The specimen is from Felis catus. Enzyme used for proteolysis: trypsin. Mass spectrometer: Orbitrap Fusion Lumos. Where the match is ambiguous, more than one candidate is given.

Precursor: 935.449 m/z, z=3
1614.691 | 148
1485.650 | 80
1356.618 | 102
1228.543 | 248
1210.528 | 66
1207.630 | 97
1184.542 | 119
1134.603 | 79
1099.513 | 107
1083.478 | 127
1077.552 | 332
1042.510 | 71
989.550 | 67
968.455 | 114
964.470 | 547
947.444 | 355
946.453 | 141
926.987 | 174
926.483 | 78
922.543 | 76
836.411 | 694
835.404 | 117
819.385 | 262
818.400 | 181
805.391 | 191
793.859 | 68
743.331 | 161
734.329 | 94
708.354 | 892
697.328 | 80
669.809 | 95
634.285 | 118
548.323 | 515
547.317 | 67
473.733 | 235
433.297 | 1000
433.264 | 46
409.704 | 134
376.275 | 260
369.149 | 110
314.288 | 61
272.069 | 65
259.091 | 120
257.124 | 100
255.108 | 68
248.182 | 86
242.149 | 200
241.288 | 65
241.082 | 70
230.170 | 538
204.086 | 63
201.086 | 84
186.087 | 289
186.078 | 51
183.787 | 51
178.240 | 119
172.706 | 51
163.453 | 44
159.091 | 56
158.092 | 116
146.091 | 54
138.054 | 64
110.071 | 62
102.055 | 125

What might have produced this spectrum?
NASNPLAHYDTTAEEILQQC[+57.0215]DGK[+229.1629] (prob. 99%)

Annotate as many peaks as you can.
imm. E at 102.055, imm. H at 110.071, a2+ at 158.092, b2+ at 186.087, int. AE at 201.086, intact tag at 230.170, int. EE-H2O at 241.082, int. LQ at 242.149, b3-H2O+ at 255.108, int. QQ at 257.124, int. EE at 259.091, b4-H2O+ at 369.149, y1+ at 376.275, y5-H2O++ at 409.704, y2+ at 433.297, y6-H2O++ at 473.733, y3+ at 548.323, b12-H2O++ at 634.285, b13-H2O++ at 669.809, int. PLAHYD at 697.328, y4+ at 708.354, b14-H2O++ at 734.329, b14++ at 743.331, b8+ at 805.391, y5-H2O+ at 818.400, y5-NH3+ at 819.385, y5+ at 836.411, y6-H2O+ at 946.453, y6-NH3+ at 947.444, y6+ at 964.470, b9+ at 968.455, y7+ at 1077.552, b10+ at 1083.478, b13+ at 1356.618, b14+ at 1485.650, b15+ at 1614.691

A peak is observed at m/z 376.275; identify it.
That's y1+ at m/z 376.275, in other words the last residue (K), charge 1+.

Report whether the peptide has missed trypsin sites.
The peptide contains none.